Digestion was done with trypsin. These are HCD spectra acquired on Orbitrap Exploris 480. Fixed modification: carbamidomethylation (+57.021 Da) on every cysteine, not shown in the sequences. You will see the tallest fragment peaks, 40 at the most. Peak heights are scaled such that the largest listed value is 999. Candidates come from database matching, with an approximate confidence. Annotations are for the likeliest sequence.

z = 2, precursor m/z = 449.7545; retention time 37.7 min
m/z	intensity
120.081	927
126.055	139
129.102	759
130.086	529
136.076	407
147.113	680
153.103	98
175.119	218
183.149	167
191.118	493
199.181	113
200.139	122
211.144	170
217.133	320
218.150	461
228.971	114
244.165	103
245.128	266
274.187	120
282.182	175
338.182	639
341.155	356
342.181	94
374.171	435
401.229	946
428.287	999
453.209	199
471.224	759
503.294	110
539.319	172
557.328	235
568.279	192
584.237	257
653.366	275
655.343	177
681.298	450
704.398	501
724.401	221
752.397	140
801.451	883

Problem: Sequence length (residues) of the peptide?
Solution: Residues: 8.

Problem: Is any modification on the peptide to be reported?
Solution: Negative.

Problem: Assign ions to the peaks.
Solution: 147.113 [y1+]; 218.150 [y2+]; 428.287 [y4+]; 557.328 [y5+]; 704.398 [y6+]; 801.451 [y7+]; 401.229 [y7++]; 342.181 [b3+]; 471.224 [b4+]; 568.279 [b5+]; 752.397 [b7+]; 129.102 [y1-H2O+]; 130.086 [y1-NH3+]; 200.139 [y2-H2O+]; 539.319 [y5-H2O+]; 453.209 [b4-H2O+]; 724.401 [a7+]; 183.149 [int. PL-CO]; 211.144 [int. PL]; 217.133 [int. PF-CO]; 245.128 [int. PF]; 282.182 [int. PLA]; 374.171 [int. PFE]; 655.343 [int. PFEPLA]; 120.081 [Imm-F]

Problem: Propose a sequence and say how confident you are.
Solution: PPFEPLAK
ID confidence: 0.99